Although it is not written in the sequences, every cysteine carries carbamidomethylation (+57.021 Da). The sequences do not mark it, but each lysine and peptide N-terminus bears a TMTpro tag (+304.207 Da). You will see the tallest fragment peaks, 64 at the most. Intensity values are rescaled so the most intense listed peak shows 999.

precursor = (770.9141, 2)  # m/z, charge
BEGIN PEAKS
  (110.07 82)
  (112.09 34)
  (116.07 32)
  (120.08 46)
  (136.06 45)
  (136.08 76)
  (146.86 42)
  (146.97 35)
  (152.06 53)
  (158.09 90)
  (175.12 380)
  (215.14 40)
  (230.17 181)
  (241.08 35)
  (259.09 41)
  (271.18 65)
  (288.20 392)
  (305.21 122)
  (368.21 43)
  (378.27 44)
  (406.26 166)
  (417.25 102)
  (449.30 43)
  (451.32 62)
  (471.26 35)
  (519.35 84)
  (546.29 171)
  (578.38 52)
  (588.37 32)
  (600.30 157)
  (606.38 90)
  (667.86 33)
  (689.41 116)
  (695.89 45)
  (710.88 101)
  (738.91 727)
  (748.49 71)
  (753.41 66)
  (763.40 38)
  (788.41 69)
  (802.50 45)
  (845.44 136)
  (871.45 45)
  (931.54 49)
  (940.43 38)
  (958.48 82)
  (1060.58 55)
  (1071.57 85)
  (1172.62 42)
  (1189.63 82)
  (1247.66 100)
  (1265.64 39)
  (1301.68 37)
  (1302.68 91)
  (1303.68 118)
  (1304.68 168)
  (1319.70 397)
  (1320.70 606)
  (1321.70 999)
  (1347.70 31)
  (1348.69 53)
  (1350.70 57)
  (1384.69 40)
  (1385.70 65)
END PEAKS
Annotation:
Imm-R-NH3 112.09
y1-NH3 158.09
y1 175.12
y2-NH3 271.18
y2 288.20
cleaved tag 305.21
a1 378.27
b1 406.26
y3 417.25
b2 519.35
y4 546.29
a3 578.38
b3-H2O 588.37
b3 606.38
b4-CH4SO 689.41
parent-CH4SO++ 738.91
b4 753.41
y6 788.41
b5-CH4SO 802.50
y7-CH4SO 871.45
b6-CH4SO 931.54
y8-CH4SO 958.48
b7-CH4SO 1060.58
y9-CH4SO 1071.57
b8-CH4SO 1189.63
b9-H2O 1348.69
Candidate sequences:
- TLSM[Oxidation]IEEEIR, probability 99%
Mods: oxidation on M4 | Molecular formula: C59[13C]7H114N14[15N]2O23S | Theoretical neutral mass: 1539.8139 Da | Mass error: -0.2 ppm | Explained intensity: 43% | Source protein: PALM2-AKAP2 fusion protein (PALM2AKAP2, Q9Y2D5) | Location: 949-958 | Protein's organism: Homo sapiens

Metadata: organism=Homo sapiens. Proteolytic enzyme: trypsin. Spectra were recorded on Orbitrap Exploris 480 using HCD fragmentation.